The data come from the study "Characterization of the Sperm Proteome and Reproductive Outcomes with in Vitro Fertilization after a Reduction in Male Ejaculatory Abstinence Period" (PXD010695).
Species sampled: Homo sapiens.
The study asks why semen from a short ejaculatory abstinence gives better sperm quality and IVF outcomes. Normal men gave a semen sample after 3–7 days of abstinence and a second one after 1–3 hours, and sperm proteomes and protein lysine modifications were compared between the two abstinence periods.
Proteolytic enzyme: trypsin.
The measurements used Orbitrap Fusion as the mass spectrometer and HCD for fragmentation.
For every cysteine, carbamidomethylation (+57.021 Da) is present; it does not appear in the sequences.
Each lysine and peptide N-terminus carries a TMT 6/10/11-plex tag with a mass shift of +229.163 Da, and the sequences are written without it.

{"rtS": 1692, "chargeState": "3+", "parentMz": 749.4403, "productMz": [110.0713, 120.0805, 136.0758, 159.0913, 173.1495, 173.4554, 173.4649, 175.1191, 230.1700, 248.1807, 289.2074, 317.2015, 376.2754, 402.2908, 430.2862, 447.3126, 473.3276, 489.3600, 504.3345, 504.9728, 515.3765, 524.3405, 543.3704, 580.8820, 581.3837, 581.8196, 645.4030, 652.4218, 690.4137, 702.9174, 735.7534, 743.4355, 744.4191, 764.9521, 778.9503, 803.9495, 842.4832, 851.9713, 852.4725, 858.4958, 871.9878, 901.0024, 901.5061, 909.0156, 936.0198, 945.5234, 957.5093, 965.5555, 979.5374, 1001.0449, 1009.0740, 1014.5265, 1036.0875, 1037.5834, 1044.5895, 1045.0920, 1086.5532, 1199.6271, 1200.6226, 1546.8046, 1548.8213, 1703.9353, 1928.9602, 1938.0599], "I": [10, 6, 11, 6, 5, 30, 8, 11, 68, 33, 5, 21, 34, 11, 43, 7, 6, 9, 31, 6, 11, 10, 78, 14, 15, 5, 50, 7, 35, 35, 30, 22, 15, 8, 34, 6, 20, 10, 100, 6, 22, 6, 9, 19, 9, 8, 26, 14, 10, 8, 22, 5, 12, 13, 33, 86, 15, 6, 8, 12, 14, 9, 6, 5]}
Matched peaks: y1 at 376.28, y2 at 447.31, y3 at 504.33, y4 at 690.41, y5^2 at 524.34, y6^2 at 580.88, y7^2 at 645.40, y8^2 at 702.92, y10^2 at 803.95, y11 at 1703.94, y11^2 at 852.47, y12^2 at 909.02, y13^2 at 965.56, b1 at 317.20, b2 at 430.29, b3 at 543.37, b6 at 842.48, b7 at 957.51, b8 at 1086.55, b9 at 1199.63, b10^2 at 778.95, b11^2 at 871.99, b13^2 at 936.02, a1 at 289.21, a2 at 402.29, a3 at 515.38, prec-H2O^3 at 743.44, imm. W at 159.09, intact tag at 230.17, y6^2 M+1 at 581.38, b9 M+1 at 1200.62
What it could be:
#1 SLLPSDDELKWGAK (prob. 99%)
PTMs: only the fixed ones; Chemical formula: C94[13C]12H171N20[15N]3O29; Calculated mass: 2245.2927 Da; From protein: Peptide-N(4)-(N-acetyl-beta-glucosaminyl)asparagine amidase (NGLY1, Q96IV0); Protein positions: 263-276; Organism: Homo sapiens